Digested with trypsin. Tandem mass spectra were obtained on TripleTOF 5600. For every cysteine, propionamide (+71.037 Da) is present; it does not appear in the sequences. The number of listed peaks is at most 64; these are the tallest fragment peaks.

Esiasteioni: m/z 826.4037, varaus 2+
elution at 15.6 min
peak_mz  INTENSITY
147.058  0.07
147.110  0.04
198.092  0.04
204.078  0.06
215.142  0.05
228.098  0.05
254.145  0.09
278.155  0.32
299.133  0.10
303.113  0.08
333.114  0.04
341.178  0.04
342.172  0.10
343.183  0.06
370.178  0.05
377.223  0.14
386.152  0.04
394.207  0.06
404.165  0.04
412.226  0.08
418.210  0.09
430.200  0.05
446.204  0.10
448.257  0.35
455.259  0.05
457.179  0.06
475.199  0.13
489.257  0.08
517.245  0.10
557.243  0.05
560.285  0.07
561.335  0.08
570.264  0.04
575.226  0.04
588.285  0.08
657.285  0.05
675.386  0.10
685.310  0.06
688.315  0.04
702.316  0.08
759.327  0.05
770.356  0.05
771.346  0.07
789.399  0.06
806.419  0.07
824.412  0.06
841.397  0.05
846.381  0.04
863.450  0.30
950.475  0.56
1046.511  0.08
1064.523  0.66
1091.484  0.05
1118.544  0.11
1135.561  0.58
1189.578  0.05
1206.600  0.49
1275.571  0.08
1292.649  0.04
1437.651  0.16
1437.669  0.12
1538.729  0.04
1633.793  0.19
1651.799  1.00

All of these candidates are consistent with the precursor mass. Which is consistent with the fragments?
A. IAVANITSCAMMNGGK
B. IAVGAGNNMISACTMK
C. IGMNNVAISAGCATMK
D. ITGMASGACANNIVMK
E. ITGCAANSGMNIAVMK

E, ITGCAANSGMNIAVMK. The b and y ion matches total 2 for A, 4 for B, 3 for C, 7 for D and 21 for E.

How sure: almost certain
Ions assigned: 147.110 -> y1, 278.155 -> y2, 377.223 -> y3, 448.257 -> y4, 561.335 -> y5, 675.386 -> y6, 806.419 -> y7, 863.450 -> y8, 950.475 -> y9, 1064.523 -> y10, 1135.561 -> y11, 1206.600 -> y12, 1437.669 -> y14, 1538.729 -> y15, 215.142 -> b2, 446.204 -> b4, 517.245 -> b5, 588.285 -> b6, 702.316 -> b7, 846.381 -> b9, 1275.571 -> b13, 789.399 -> y7-NH3, 1046.511 -> y10-H2O, 1118.544 -> y11-NH3, 1189.578 -> y12-NH3, 254.145 -> b3-H2O, 570.264 -> b6-H2O, 685.310 -> b7-NH3, 771.346 -> b8-H2O, 418.210 -> a4, 560.285 -> a6, 1651.799 -> precursor, 303.113 -> internal GCA